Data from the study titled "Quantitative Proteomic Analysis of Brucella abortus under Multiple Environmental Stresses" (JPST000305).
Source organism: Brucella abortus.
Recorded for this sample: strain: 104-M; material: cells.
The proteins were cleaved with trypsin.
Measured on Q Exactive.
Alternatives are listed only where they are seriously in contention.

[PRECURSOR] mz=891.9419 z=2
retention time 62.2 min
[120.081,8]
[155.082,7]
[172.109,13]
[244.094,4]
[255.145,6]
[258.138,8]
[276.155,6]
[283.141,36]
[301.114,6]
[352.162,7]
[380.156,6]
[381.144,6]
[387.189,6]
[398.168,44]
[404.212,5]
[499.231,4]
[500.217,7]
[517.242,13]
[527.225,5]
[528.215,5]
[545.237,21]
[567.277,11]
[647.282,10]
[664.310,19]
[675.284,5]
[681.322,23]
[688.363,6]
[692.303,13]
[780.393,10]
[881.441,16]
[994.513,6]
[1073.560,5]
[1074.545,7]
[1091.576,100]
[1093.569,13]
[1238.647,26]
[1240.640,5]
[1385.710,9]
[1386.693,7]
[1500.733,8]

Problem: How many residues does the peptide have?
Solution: Length: 15 residues.

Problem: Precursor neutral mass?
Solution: 1781.869 Da, calculated as (m/z − 1.00728) × 2.

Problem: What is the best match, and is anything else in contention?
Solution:
#1 PGQDFFPLTVNYQEK (very high, 99%)

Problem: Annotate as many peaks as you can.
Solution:
y2+: 276.155
y3+: 404.212
y4+: 567.277
y5+: 681.322
y6+: 780.393
y7+: 881.441
y8+: 994.513
y9+: 1091.576
y10+: 1238.647
y11+: 1385.710
y12+: 1500.733
b2+: 155.082
b3+: 283.141
b4+: 398.168
b5+: 545.237
b6+: 692.303
y3-NH3+: 387.189
y9-H2O+: 1073.560
y9-NH3+: 1074.545
b4-H2O+: 380.156
b4-NH3+: 381.144
b5-H2O+: 527.225
b5-NH3+: 528.215
b6-NH3+: 675.284
a3+: 255.145
a5+: 517.242
a6+: 664.310
int. QD: 244.094
int. GQD: 301.114
int. PLTVNY: 688.363
F immonium: 120.081

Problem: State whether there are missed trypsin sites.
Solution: It has none.

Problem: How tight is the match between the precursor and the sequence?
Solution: Referenced to the computed m/z of 891.9385, the error is +3.8 ppm.

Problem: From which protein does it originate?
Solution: Polyribonucleotide nucleotidyltransferase (pnp, Q57A96), residues 52 to 66.